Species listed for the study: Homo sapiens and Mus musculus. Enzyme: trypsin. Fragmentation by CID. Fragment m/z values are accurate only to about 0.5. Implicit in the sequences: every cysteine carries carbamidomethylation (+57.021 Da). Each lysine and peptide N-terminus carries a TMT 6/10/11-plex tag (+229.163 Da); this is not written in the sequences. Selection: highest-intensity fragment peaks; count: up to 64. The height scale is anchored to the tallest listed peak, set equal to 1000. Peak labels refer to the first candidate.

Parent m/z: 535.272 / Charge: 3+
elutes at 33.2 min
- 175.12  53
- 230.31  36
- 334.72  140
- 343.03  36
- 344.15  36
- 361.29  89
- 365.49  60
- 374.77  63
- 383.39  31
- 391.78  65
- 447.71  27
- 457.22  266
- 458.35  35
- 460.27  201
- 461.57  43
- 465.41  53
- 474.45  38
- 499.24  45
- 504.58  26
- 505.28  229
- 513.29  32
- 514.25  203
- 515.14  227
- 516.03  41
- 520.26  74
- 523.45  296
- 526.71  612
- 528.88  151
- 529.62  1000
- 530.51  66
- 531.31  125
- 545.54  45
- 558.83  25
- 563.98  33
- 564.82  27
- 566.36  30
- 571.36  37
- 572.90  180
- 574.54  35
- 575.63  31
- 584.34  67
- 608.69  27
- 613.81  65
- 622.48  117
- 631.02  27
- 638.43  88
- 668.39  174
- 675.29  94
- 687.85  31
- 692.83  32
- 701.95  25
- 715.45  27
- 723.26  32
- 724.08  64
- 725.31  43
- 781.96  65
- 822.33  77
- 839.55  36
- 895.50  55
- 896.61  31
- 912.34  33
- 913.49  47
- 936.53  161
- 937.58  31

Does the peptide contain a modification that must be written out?
Modifications to report: none.

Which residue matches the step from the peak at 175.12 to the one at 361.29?
The step is 186.17; tryptophan (W) has residue mass 186.08 and matches it.

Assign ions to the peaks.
[(175.12, "y1+"), (334.72, "y5++"), (361.29, "y2+"), (391.78, "y6++"), (460.27, "y3+"), (465.41, "y7++"), (514.25, "y4-NH3+"), (515.14, "b3+"), (516.03, "b3+ isotope"), (529.62, "precursor-H2O+++"), (531.31, "y4+"), (572.90, "b8++"), (622.48, "b9++"), (638.43, "y10++"), (668.39, "y5+"), (675.29, "b4+"), (715.45, "b10++"), (822.33, "b5+"), (936.53, "b6+"), (937.58, "b6+ isotope")]

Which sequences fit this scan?
VGECFNHAVWR
ID confidence: 0.99

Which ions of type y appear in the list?
y1, y2, y3, y4, y5, y6, y7 and y10.